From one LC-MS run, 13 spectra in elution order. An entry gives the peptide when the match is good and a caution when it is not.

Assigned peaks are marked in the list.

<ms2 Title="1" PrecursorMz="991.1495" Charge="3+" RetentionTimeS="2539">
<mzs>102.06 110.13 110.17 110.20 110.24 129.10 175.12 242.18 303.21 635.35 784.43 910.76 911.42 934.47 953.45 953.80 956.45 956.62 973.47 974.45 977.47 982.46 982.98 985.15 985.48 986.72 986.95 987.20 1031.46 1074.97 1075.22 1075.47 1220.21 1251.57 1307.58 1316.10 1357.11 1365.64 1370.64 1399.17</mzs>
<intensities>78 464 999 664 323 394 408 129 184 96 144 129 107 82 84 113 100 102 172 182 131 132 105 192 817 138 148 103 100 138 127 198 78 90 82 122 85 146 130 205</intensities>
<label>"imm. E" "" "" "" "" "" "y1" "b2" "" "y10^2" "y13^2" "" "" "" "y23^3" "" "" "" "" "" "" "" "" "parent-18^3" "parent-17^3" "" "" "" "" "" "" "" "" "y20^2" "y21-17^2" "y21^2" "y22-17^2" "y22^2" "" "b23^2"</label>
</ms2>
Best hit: LKVEEEEEC[Carbamidomethyl]EEGQIPRPRPQHPER [very likely]

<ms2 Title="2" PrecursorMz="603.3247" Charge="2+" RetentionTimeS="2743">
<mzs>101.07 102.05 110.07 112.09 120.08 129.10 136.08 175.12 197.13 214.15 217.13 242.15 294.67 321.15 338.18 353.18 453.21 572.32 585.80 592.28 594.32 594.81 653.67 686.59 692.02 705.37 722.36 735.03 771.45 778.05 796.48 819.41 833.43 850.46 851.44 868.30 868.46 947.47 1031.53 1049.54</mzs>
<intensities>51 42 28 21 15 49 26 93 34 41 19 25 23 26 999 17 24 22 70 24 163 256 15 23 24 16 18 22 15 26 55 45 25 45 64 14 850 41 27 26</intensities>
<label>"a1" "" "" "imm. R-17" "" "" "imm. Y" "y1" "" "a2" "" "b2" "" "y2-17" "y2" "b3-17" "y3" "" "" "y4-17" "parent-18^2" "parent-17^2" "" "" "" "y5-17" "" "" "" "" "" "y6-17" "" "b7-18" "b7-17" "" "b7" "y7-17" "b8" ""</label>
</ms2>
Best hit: QLQNLRDYR [near certain]

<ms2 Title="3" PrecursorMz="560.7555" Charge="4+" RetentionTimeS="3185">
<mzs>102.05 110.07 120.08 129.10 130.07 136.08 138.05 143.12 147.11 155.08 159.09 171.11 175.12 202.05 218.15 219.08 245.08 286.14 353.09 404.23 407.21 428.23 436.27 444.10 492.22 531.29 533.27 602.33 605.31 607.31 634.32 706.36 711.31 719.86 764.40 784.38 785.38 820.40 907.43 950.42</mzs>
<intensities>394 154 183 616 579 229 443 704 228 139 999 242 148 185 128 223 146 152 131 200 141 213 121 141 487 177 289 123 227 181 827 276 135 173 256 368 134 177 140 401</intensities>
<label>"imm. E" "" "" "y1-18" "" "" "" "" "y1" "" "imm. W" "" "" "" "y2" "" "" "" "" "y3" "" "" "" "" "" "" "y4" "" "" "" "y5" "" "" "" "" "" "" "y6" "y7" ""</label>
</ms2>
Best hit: AMETGKEGQEAAESWTEWAK at M+1 [very likely]

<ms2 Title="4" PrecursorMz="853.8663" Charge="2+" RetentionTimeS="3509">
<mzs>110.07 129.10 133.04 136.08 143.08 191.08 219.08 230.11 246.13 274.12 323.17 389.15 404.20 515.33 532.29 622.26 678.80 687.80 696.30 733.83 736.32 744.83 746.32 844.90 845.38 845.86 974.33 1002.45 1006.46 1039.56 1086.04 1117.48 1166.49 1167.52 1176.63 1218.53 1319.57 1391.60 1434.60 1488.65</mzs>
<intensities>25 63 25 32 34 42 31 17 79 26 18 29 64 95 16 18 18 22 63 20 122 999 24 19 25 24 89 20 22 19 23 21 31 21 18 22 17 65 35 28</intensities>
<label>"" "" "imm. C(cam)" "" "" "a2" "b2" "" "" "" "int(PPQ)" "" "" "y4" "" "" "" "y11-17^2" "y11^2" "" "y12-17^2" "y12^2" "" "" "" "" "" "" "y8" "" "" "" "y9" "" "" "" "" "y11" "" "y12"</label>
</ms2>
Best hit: SMPPQC[Carbamidomethyl]SC[Carbamidomethyl]EDIRLN [very likely]

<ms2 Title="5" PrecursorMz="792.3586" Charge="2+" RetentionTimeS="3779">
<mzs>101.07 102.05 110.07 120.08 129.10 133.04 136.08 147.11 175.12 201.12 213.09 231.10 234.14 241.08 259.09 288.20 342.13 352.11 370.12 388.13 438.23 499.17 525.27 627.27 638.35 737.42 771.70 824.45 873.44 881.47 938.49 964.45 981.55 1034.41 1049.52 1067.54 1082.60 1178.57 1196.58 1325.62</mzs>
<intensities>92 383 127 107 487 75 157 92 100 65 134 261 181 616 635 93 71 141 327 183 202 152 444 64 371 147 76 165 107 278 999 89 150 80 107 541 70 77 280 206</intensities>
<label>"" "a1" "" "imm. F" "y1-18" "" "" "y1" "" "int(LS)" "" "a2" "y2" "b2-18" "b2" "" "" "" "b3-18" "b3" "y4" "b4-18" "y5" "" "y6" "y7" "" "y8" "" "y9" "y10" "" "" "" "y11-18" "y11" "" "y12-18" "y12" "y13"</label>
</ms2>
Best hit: Q[Deamidated]Q[Deamidated]EEEGGSVLSGFSK [near certain]

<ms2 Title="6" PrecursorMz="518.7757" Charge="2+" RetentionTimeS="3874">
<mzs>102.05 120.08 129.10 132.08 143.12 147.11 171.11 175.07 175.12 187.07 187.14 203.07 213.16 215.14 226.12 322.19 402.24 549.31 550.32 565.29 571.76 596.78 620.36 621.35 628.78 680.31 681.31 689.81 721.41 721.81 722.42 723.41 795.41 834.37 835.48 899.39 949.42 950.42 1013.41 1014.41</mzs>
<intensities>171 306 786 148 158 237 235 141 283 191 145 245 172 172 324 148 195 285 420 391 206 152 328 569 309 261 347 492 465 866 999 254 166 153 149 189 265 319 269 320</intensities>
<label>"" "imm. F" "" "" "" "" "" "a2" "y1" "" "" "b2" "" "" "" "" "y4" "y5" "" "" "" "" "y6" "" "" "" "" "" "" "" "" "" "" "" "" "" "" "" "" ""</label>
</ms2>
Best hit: SDITAFGGIR [very likely]

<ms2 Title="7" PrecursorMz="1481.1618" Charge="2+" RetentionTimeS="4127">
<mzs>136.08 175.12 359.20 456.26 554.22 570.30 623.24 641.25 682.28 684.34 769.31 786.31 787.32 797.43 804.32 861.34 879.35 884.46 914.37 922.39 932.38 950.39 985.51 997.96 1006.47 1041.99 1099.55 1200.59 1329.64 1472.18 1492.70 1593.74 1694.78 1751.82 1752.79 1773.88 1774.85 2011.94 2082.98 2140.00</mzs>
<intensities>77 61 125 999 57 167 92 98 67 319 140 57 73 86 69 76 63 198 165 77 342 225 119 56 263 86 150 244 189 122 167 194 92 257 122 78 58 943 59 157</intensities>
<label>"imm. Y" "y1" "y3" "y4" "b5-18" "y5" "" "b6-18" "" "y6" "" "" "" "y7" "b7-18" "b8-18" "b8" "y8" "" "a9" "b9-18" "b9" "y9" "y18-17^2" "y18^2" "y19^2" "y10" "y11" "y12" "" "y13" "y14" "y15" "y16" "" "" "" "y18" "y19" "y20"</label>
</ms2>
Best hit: YSYGTSYGAPYGTTYETNTSINNPPSR [near certain]

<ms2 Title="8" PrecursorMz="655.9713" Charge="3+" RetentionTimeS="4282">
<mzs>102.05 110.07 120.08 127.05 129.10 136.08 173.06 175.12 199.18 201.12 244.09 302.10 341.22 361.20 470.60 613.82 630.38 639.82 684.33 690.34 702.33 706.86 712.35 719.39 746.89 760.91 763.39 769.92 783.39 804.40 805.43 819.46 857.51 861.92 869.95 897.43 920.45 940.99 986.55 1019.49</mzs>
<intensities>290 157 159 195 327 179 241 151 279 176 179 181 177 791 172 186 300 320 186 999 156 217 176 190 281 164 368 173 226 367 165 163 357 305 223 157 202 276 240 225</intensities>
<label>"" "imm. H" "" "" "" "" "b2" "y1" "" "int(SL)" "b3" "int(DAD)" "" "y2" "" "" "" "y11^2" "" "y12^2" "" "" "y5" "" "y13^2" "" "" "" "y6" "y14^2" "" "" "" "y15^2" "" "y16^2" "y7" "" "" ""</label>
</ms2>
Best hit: GDADDITSSLAHAHVDWR [near certain]

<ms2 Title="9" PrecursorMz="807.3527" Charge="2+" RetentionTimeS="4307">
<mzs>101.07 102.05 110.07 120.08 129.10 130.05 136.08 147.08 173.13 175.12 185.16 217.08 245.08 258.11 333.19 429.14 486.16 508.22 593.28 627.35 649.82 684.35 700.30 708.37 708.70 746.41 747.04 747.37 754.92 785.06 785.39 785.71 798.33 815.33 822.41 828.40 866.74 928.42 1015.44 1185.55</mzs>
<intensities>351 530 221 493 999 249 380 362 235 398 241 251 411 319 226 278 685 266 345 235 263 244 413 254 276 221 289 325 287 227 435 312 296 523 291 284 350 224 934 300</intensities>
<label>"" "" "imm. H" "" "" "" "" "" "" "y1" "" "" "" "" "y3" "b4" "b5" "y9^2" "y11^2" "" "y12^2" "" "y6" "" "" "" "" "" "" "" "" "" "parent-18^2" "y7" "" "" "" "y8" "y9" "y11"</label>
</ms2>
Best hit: C[Pyro-carbamidomethyl]GDIGISIDHDDGTR [toss-up]

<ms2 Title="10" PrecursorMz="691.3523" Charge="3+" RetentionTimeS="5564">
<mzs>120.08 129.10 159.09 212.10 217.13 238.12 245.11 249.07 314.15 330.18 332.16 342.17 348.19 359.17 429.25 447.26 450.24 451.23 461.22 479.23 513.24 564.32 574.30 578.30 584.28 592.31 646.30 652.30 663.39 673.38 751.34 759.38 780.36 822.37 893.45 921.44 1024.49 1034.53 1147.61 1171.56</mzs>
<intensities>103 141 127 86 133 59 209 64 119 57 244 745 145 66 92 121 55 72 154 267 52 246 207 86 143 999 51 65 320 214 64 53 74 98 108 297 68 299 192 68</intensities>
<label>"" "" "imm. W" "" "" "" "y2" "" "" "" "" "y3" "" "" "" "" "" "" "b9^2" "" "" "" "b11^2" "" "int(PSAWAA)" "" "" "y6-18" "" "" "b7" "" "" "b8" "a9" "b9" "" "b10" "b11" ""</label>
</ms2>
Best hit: AVDAQHEAVILPSAWAAPPE [very likely]

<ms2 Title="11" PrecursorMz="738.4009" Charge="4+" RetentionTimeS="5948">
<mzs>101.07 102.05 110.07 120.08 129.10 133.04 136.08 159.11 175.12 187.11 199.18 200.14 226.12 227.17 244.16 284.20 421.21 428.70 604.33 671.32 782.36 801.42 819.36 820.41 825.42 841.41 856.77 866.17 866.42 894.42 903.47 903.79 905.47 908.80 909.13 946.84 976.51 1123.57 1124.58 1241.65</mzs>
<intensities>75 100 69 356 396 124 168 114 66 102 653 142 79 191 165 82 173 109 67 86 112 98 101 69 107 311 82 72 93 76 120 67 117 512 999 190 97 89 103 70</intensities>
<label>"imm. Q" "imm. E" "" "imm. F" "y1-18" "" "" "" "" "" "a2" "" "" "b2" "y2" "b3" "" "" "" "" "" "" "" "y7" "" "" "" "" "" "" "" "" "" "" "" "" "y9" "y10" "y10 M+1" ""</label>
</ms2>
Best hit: IIGVDLLTNRFEQAKQFGVTDFVNPK at M+1 [toss-up]

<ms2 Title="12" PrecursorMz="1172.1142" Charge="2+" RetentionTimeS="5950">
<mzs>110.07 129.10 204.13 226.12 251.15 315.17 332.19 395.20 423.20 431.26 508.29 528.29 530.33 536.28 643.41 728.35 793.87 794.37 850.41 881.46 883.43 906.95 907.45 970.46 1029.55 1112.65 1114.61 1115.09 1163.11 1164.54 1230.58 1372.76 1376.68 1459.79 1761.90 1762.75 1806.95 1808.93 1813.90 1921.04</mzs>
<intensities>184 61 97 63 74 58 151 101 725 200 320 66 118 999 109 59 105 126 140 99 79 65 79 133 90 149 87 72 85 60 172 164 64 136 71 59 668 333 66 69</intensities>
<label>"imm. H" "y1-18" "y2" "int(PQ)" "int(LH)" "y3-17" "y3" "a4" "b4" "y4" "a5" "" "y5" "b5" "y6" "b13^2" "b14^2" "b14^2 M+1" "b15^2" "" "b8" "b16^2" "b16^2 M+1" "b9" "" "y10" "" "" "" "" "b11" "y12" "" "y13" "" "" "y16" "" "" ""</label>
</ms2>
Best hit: N[Deamidated]GLHLPSYSPYPQMIIVVQGK at M+1 [very likely]

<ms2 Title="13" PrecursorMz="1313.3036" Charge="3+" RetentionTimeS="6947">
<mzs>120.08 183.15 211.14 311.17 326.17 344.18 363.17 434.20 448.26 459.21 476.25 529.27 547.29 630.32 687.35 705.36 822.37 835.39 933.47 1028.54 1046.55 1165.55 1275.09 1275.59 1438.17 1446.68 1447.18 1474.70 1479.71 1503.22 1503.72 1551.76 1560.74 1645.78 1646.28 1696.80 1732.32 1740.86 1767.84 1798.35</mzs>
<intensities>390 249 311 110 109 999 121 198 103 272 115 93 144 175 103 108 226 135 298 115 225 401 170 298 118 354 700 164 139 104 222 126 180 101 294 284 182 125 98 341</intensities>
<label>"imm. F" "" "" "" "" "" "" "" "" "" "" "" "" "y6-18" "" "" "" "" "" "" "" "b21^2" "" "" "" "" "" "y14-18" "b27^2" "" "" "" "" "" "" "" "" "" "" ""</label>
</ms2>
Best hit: VSTPHNHNAFASFAFSRYAHSLPFATVEAEEISGSR at M+3 [long shot]

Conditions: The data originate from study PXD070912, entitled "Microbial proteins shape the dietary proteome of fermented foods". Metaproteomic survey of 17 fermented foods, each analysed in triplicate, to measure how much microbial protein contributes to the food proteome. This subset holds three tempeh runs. Sample conditions: material: tempeh; extract: SDS lysate, S-Trap tryptic peptides. For digestion, trypsin was used. Spectra from Orbitrap Exploris 480, fragmentation method HCD.